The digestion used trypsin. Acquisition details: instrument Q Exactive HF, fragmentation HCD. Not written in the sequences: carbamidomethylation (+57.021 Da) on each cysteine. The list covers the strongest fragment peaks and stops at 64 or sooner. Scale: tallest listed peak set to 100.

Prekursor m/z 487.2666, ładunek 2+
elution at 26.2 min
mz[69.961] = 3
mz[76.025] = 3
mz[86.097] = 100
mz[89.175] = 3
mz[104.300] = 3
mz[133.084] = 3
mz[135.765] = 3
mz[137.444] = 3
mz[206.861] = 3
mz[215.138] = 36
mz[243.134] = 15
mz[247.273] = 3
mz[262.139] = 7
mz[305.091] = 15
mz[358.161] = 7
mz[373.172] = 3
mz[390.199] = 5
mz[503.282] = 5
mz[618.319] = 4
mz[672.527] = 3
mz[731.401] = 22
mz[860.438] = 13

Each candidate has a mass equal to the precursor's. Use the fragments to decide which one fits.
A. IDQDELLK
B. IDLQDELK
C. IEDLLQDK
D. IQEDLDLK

Candidate C: IEDLLQDK. Series b and y, matched ions: 1 for A, 1 for B, 7 for C and 1 for D.

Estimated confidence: 99%
Labelled peaks: 86.10 = imm. L/I; 215.14 = a2; 731.40 = y6; 243.13 = b2; 860.44 = y7; 358.16 = b3; 262.14 = y2; 503.28 = y4; 390.20 = y3; 373.17 = y3-17